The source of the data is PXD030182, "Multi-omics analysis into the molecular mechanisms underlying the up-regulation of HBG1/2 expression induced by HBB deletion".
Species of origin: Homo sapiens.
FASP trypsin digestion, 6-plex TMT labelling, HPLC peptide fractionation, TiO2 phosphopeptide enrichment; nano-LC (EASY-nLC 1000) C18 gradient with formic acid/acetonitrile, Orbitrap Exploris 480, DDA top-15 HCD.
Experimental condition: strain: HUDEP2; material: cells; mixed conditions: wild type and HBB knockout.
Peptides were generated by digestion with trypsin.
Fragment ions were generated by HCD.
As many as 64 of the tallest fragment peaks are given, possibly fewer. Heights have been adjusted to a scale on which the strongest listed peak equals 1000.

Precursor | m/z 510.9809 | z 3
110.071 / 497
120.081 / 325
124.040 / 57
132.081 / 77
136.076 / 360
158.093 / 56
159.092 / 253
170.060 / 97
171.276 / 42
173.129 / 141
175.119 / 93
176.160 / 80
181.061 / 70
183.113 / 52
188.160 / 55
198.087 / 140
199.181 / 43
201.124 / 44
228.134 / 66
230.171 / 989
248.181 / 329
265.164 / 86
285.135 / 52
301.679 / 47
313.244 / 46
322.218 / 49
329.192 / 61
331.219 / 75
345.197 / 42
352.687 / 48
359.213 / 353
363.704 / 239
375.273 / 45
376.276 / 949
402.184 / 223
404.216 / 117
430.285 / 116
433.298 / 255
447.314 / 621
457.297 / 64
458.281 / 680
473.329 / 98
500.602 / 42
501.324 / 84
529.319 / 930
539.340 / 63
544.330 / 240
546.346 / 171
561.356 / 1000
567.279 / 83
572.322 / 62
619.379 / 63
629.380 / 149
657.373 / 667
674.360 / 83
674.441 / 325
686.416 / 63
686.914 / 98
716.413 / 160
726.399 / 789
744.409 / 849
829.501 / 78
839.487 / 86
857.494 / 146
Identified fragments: y1 = 376.276 | y2 = 447.314 | y3 = 561.356 | y4 = 674.441 | b1 = 359.213 | b2 = 458.281 | b3 = 529.319 | b4 = 657.373 | b5 = 744.409 | b6 = 857.494 | y3-NH3 = 544.330 | b5-H2O = 726.399 | b6-H2O = 839.487 | a1 = 331.219 | a2 = 430.285 | a3 = 501.324 | a4 = 629.380 | a5 = 716.413 | a6 = 829.501 | internal SL-CO = 173.129 | internal SL-H2O = 183.113 | internal SL = 201.124 | internal LN = 228.134 | cleaved tag = 230.171
Likeliest peptide: [+229.1629]-EVAQSLLNAK[+229.1629]
Reliability: 99%
Mods: a TMT 6/10/11-plex tag on the N-terminus and a TMT 6/10/11-plex tag on K10
Theoretical neutral mass: 1529.9183 Da
Share of listed intensity explained: 67%
Cleavages seen: 9 of 9
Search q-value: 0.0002
Protein: Kinetochore protein Spc24 (SPC24, Q8NBT2)
Residues: 61-70
Taxon: Homo sapiens